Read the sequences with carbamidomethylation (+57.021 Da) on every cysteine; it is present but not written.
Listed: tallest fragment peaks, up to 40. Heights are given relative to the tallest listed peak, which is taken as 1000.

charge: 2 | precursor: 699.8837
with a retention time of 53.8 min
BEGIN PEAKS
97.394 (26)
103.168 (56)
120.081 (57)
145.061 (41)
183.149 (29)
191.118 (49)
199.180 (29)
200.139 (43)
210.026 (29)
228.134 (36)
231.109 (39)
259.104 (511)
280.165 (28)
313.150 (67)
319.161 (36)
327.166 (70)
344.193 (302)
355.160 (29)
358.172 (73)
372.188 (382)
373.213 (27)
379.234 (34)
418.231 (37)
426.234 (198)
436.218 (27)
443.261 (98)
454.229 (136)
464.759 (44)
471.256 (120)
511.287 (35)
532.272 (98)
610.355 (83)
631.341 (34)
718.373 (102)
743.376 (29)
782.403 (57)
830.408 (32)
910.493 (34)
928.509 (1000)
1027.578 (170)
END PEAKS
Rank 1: SGNIVPISVNVGDK
Confidence: near certain, 99%
Theoretical neutral mass: 1397.7514 Da; Bonds covered: 9 of 13; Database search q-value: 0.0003; Protein match: 10 kDa heat shock protein, mitochondrial (PLOB_00041238, A0ABN8PBH9); Location: 54-67; Taxon: Porites lobata; Observed mass: 1397.753 Da; Residues the ladder does not order: S1-G2, P6-I7, G12-K14
Assigned peaks:
145.061  b_2
200.139  internal NI-28
228.134  internal NI
231.109  a_3
259.104  b_3
319.161  y_3
344.193  a_4
355.160  b_4-17
372.188  b_4
418.231  y_4
443.261  a_5
454.229  b_5-17
464.759  y_9^2
471.256  b_5
511.287  internal PISVN
532.272  y_5
610.355  internal PISVNV
631.341  y_6
718.373  y_7
910.493  y_9-18
928.509  y_9
1027.578  y_10

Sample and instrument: Sample organism: Porites lobata. Proteolytic enzyme: trypsin. Tandem mass spectra were obtained on Q Exactive by means of HCD fragmentation.